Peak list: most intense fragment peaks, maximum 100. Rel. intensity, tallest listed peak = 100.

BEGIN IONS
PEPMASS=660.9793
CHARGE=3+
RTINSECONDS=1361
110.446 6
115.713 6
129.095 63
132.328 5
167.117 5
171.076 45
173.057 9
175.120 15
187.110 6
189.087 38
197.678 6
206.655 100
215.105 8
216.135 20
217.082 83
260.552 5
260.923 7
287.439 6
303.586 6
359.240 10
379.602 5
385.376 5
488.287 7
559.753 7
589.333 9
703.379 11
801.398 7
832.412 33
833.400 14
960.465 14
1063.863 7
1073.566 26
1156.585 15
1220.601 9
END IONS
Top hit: TDVDDSKM[+15.9949]LQENTEAIR
Reliability: 99%
Modified residues: oxidation on M8
Theoretical neutral mass: 1979.9106 Da
Precursor mass error: +2.8 ppm
Species: Pyrococcus furiosus
Observed mass: 1979.916 Da
Peak identities:
175.120	y1
187.110	DV-28 internal
189.087	a2
215.105	DV internal
216.135	SK internal
217.082	b2
359.240	y3
488.287	y4
589.333	y5
703.379	y6
801.398	y14-64^2+
832.412	y7
833.400	y14^2+
960.465	y8
1073.566	y9
1220.601	y10

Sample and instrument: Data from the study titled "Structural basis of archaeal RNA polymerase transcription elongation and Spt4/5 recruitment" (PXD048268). Species: Pyrococcus furiosus. Conditions of this sample: strain: HisOnly; material: His-tag affinity eluate from cell lysate; genotype: plasmid expressing 6xHis-tag only; treatment: pulldown bait: His-tag only (control); time: 12 hours growth; medium: half-strength SME with yeast extract, peptone, pyruvate; setting: 95 °C, anaerobic. Enzyme: trypsin. Spectra were acquired on Q Exactive HF.